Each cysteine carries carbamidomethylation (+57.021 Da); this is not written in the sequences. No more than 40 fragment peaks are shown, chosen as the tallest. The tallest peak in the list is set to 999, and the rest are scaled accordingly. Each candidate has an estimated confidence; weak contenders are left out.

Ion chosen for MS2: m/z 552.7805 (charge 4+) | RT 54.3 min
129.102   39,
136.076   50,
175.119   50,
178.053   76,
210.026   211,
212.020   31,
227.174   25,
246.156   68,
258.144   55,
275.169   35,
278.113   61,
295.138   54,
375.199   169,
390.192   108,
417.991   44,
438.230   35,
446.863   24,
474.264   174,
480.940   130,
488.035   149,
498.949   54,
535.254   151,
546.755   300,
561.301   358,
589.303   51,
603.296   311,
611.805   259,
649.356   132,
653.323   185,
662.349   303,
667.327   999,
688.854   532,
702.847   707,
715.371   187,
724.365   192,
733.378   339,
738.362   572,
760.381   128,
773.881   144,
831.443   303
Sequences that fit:
- SYTRRDPSELQAAATSVEAR, probability 0.99
Molecular formula: C91H150N30O34
Backbone bonds with an ion: 12 of 19
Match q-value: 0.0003
From protein: Mitochondrial NADH:ubiquinone oxidoreductase 16 kDa subunit (CHLRE_08g378050v5, Q6QAY0)
Species: Chlamydomonas reinhardtii
Measured neutral mass: 2207.093 Da
Stretches of unproven order: S1-D6, P7-E9
Identified fragments: 136.076 -> immonium Y | 175.119 -> y1+ | 246.156 -> y2+ | 375.199 -> y3+ | 390.192 -> b6++ | 438.230 -> y9++ | 474.264 -> y4+ | 546.755 -> b9++ | 561.301 -> y5+ | 603.296 -> b10++ | 662.349 -> y6+ | 667.327 -> b11++ | 702.847 -> b12++ | 715.371 -> y14++ | 733.378 -> y7+ | 738.362 -> b13++ | 773.881 -> b14++

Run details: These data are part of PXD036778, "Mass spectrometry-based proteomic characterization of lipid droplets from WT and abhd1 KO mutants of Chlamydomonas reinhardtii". The sample under study is from Chlamydomonas reinhardtii. The protease used was trypsin. Instrument | Q Exactive HF.